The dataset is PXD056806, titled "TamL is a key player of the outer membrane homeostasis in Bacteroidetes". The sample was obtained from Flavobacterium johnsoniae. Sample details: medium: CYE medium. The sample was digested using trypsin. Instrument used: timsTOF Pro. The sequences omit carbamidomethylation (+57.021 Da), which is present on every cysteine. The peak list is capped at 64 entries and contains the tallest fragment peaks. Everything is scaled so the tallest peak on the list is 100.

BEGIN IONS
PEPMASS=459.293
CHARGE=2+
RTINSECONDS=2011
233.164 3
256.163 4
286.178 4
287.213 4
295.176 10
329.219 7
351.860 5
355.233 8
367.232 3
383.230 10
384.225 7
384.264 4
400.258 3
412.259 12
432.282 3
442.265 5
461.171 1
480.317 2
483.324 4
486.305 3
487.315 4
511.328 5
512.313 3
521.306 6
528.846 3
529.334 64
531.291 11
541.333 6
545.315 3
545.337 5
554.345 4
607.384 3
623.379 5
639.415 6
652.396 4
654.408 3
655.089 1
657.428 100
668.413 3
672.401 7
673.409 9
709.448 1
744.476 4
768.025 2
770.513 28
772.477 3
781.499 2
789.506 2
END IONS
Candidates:
  FIKPSVVK - secure, 99%
Chemical formula: C45H76N10O10
Explained intensity: 61%
Organism: Flavobacterium johnsoniae
Precursor neutral mass: 916.571 Da
Order taken from the database: S5-V6, V7-K8
Peaks accounted for: y4 at 432.282 | y5 at 529.334 | y6 at 657.428 | y6^2 at 329.219 | y7 at 770.513 | b4 at 486.305 | b6 at 672.401 | y5-H2O at 511.328 | y5-H2O^2 at 256.163 | y6-H2O at 639.415 | a2 at 233.164 | int(SVV) at 286.178 | int(PSVV) at 383.230